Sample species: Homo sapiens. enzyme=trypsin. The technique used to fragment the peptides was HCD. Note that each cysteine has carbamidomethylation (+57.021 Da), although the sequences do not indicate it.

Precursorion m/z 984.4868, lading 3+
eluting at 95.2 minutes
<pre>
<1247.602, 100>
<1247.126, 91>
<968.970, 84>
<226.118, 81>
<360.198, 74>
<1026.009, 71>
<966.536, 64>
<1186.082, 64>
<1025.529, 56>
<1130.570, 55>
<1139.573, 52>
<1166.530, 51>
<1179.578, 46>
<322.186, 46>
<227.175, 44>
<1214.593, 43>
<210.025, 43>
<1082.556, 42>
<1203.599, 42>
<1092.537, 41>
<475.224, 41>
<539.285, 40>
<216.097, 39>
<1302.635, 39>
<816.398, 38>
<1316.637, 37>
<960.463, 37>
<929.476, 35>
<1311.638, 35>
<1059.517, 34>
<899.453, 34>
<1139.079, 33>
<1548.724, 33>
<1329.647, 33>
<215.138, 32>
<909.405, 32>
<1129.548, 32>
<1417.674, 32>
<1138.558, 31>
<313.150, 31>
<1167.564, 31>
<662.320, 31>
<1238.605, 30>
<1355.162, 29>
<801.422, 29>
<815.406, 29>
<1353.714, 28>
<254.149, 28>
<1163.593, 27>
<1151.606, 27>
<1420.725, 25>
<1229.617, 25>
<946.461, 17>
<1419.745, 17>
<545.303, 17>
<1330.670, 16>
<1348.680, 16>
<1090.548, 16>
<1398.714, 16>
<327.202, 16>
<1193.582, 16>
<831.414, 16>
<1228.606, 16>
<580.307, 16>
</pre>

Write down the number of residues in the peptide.
It has 26 residues.

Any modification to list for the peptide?
Yes, list deamidation on N23.

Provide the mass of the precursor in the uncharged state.
It is 2950.439 Da, since (m/z − 1.00728) × 3 gives that value.

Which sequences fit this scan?
ATASQSENLLFQLMTHSYINVQN(deam)GQR
Estimated confidence: strong
Alternative assignments: n/a

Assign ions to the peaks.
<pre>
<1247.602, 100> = ?
<1247.126, 91> = y21(2+)
<968.970, 84> = y16(2+)
<226.118, 81> = b3-18
<360.198, 74> = y3
<1026.009, 71> = ?
<966.536, 64> = ?
<1186.082, 64> = ?
<1025.529, 56> = y17(2+)
<1130.570, 55> = y19-17(2+)
<1139.573, 52> = y19(2+)+i
<1166.530, 51> = ?
<1179.578, 46> = y10
<322.186, 46> = ?
<227.175, 44> = LL internal
<1214.593, 43> = ?
<210.025, 43> = ?
<1082.556, 42> = ?
<1203.599, 42> = y20(2+)
<1092.537, 41> = y9
<475.224, 41> = y4
<539.285, 40> = ?
<216.097, 39> = SQ internal
<1302.635, 39> = y22-17(2+)
<816.398, 38> = y7
<1316.637, 37> = y11
<960.463, 37> = y16-17(2+)
<929.476, 35> = y8
<1311.638, 35> = ?
<1059.517, 34> = b19-18(2+)
<899.453, 34> = ?
<1139.079, 33> = y19(2+)
<1548.724, 33> = y13
<1329.647, 33> = ?
<215.138, 32> = ?
<909.405, 32> = ?
<1129.548, 32> = ?
<1417.674, 32> = y12
<1138.558, 31> = ?
<313.150, 31> = b4-18
<1167.564, 31> = ?
<662.320, 31> = ?
<1238.605, 30> = y21-17(2+)
<1355.162, 29> = ?
<801.422, 29> = ?
<815.406, 29> = ?
<1353.714, 28> = ?
<254.149, 28> = ?
<1163.593, 27> = ?
<1151.606, 27> = ?
<1420.725, 25> = ?
<1229.617, 25> = ?
<946.461, 17> = ?
<1419.745, 17> = ?
<545.303, 17> = ?
<1330.670, 16> = ?
<1348.680, 16> = ?
<1090.548, 16> = ?
<1398.714, 16> = ?
<327.202, 16> = INV internal
<1193.582, 16> = ?
<831.414, 16> = y14(2+)
<1228.606, 16> = ?
<580.307, 16> = ?
</pre>